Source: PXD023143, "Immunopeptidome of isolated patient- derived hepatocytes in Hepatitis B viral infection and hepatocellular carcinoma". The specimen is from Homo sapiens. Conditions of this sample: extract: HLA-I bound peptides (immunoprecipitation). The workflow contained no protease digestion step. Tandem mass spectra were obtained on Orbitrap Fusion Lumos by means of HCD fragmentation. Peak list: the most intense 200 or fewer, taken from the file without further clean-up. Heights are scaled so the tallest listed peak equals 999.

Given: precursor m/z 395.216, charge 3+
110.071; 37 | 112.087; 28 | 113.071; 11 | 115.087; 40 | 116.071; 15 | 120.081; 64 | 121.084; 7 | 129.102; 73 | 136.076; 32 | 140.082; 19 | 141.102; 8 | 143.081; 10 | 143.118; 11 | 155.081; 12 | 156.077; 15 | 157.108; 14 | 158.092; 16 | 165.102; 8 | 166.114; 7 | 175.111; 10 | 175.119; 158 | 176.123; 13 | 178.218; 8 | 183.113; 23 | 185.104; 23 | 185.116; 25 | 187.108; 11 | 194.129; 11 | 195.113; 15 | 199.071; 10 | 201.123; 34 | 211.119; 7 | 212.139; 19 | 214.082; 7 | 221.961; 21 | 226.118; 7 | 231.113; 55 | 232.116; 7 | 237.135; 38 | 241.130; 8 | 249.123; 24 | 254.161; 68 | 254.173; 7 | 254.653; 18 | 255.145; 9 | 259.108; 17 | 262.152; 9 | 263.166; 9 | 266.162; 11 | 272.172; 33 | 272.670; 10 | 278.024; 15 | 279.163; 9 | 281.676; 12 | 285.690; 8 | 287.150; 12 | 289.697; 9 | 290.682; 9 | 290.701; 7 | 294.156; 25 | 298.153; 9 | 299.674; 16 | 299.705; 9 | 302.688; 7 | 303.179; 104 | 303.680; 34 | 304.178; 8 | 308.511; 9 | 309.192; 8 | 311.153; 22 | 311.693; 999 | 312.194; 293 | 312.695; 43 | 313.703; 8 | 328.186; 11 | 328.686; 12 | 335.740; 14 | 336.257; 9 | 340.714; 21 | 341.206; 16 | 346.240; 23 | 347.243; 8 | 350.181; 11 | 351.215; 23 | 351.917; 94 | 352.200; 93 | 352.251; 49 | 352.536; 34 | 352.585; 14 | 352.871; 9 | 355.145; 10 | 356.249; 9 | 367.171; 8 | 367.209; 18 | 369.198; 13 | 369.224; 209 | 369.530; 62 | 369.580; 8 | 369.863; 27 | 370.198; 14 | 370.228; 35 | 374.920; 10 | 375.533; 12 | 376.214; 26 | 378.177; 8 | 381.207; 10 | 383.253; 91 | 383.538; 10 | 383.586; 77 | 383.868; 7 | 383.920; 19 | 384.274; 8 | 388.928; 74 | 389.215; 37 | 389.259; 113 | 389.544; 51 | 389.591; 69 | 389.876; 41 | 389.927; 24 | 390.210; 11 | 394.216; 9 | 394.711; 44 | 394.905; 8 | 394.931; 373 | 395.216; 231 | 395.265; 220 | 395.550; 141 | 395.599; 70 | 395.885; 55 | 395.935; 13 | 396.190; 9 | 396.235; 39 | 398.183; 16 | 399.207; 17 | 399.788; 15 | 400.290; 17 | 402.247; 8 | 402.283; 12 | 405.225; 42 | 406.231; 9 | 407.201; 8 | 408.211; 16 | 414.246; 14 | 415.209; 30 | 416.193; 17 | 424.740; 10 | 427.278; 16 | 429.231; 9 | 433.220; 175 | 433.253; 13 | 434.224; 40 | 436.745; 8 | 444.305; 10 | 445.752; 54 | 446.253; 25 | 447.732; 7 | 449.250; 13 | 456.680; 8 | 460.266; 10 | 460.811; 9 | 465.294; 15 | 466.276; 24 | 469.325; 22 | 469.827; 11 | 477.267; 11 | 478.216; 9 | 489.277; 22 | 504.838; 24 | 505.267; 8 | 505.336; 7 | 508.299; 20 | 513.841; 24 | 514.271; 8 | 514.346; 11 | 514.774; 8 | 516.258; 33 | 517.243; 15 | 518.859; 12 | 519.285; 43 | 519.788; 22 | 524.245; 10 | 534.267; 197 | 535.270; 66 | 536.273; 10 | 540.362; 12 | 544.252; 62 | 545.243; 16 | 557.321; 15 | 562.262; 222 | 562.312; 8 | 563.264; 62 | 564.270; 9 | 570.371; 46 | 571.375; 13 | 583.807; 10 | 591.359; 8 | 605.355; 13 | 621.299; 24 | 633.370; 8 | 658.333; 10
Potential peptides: {"EFREPRPPR": "near certain, 99%"}
PTMs: none
Monoisotopic mass: 1182.6258 Da
Share of listed intensity explained: 55%
Source protein: Zinc finger CCHC domain-containing protein 3 (ZCCHC3, Q9NUD5)
Location: 53-61
Taxon: Homo sapiens
Observed mass: 1182.626 Da
Residues whose order the peaks leave open: E1-R3
Ions assigned:
immonium R-NH3 112.087
immonium F 120.081
immonium F isotope 121.084
y1-H2O 157.108
y1-NH3 158.092
y1 175.119
y1 isotope 176.123
y3++ 185.116
int PP 195.113
a2 249.123
y2-H2O 254.161
y4-NH3++ 254.653
y2-NH3 255.145
b2-H2O 259.108
y4++ 263.166
y2 272.172
y5-NH3++ 303.179
y5-NH3++ isotope 303.680
int FR 304.178
y5++ 311.693
y5++ isotope 312.194
y5++ 2nd isotope 312.695
y3-H2O 351.215
y3-NH3 352.200
y6-H2O++ 367.209
y3 369.224
y6++ 376.214
precursor-H2O+++ 389.215
precursor-NH3+++ 389.544
precursor-NH3+++ isotope 389.876
precursor-NH3+++ 2nd isotope 390.210
precursor+++ 395.216
precursor+++ isotope 395.550
precursor+++ 2nd isotope 395.885
b6-H2O++ 399.207
a3 405.225
a3 isotope 406.231
b6++ 408.211
b3-H2O 415.209
b3-NH3 416.193
b3 433.220
b3 isotope 434.224
y7-NH3++ 445.752
y7-NH3++ isotope 446.253
b7-H2O++ 447.732
b8++ 505.267
y4-NH3 508.299
y8-NH3++ 519.285
y8-NH3++ isotope 519.788
a4 534.267
a4 isotope 535.270
a4 2nd isotope 536.273
b4-H2O 544.252
b4 562.262
b4 isotope 563.264
b4 2nd isotope 564.270
y5-NH3 605.355